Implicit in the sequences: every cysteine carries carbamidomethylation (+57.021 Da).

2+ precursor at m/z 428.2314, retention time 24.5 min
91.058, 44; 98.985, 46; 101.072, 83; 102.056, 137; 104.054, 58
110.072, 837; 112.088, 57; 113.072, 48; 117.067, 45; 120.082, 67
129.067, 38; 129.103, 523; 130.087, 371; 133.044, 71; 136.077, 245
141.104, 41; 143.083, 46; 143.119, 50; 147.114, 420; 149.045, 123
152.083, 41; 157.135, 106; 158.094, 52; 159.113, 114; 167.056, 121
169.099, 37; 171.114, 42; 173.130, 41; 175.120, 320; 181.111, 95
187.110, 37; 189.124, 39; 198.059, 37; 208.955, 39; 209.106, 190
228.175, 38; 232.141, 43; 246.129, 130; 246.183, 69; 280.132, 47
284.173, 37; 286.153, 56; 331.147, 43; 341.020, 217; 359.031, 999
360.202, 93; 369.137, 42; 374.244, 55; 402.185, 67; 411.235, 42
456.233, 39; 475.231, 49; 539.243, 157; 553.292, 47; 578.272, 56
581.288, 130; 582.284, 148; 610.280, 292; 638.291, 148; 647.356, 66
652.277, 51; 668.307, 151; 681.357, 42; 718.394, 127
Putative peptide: HACLGAVK (99%)
Mods: only the fixed ones | Explained intensity: 44% | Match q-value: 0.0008 | Cleavage: one end was not made by the enzyme | Order not shown by the fragments: none
Fragment ions:
91.058, 44 (unknown); 98.985, 46 (unknown); 101.072, 83 (unknown); 102.056, 137 (unknown); 104.054, 58 (unknown)
110.072, 837 (H immonium); 112.088, 57 (unknown); 113.072, 48 (unknown); 117.067, 45 (unknown); 120.082, 67 (unknown)
129.067, 38 (unknown); 129.103, 523 (y1-H2O+); 130.087, 371 (y1-NH3+); 133.044, 71 (C(cam) immonium); 136.077, 245 (unknown)
141.104, 41 (unknown); 143.083, 46 (unknown); 143.119, 50 (unknown); 147.114, 420 (y1+); 149.045, 123 (unknown)
152.083, 41 (unknown); 157.135, 106 (unknown); 158.094, 52 (unknown); 159.113, 114 (unknown); 167.056, 121 (unknown)
169.099, 37 (unknown); 171.114, 42 (unknown); 173.130, 41 (unknown); 175.120, 320 (unknown); 181.111, 95 (a2+)
187.110, 37 (unknown); 189.124, 39 (unknown); 198.059, 37 (unknown); 208.955, 39 (unknown); 209.106, 190 (b2+)
228.175, 38 (unknown); 232.141, 43 (unknown); 246.129, 130 (unknown); 246.183, 69 (y2+); 280.132, 47 (unknown)
284.173, 37 (unknown); 286.153, 56 (unknown); 331.147, 43 (int(CLG)); 341.020, 217 (unknown); 359.031, 999 (unknown)
360.202, 93 (unknown); 369.137, 42 (b3+); 374.244, 55 (y4+); 402.185, 67 (int(ACLG)); 411.235, 42 (unknown)
456.233, 39 (unknown); 475.231, 49 (unknown); 539.243, 157 (b5+); 553.292, 47 (unknown); 578.272, 56 (unknown)
581.288, 130 (unknown); 582.284, 148 (a6+); 610.280, 292 (b6+); 638.291, 148 (unknown); 647.356, 66 (y6+)
652.277, 51 (unknown); 668.307, 151 (unknown); 681.357, 42 (unknown); 718.394, 127 (y7+)

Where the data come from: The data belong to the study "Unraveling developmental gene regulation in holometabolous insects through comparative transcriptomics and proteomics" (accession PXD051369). Organism of origin: Bombyx mori. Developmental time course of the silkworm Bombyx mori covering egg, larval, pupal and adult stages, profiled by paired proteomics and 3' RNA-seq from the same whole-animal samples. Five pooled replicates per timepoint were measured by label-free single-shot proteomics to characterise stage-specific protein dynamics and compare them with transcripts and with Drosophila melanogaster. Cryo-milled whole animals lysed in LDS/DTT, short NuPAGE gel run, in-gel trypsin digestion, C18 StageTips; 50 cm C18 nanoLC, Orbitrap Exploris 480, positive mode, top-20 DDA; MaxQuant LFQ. Sample conditions: material: whole animal; time: egg, freshly laid (white); stage: egg. Protease: trypsin. Instrument: Orbitrap Exploris 480, HCD.